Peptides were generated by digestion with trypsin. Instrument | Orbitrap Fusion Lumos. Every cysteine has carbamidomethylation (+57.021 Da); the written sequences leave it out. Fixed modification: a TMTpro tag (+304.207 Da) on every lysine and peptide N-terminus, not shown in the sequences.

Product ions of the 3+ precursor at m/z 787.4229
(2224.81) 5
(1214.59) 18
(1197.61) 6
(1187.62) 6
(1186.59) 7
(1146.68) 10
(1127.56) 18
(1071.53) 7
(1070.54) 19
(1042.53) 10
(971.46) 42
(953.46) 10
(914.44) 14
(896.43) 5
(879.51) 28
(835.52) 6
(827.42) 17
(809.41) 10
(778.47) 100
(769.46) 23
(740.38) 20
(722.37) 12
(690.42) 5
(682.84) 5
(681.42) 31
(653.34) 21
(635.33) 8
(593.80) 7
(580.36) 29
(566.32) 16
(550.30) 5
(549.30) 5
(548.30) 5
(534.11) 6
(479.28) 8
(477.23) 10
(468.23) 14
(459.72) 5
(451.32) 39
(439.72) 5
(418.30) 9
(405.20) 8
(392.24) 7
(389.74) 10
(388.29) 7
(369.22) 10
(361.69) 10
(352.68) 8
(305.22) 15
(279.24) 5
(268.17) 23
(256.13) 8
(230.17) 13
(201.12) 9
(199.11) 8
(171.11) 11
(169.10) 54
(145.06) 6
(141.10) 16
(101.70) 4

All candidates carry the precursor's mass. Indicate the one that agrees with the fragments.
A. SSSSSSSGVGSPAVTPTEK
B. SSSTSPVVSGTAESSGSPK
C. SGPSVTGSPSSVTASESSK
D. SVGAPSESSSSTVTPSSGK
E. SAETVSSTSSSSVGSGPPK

Final answer: A, SSSSSSSGVGSPAVTPTEK. Compare the matched b and y ions: 18 for A, 4 for B, 2 for C, 2 for D and 2 for E.

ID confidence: almost certain
Peak annotations: int(PA-CO) 141.10, int(SG) 145.06, int(PA) 169.10, int(AV) 171.11, int(TP) 199.11, int(VT) 201.12, int(SPA) 256.13, int(PAV) 268.17, intact tag 305.22, int(PAVT) 369.22, y4++ 389.74, b1 392.24, y1 451.32, b2 479.28, b3-H2O 548.30, b3 566.32, y2 580.36, b4-H2O 635.33, b4 653.34, y3 681.42, b5-H2O 722.37, b5 740.38, y4 778.47, b6-H2O 809.41, b6 827.42, y5 879.51, b7-H2O 896.43, b7 914.44, b8-H2O 953.46, b8 971.46, a9 1042.53, b9 1070.54, b10 1127.56, y8 1146.68, a11 1186.59, b11 1214.59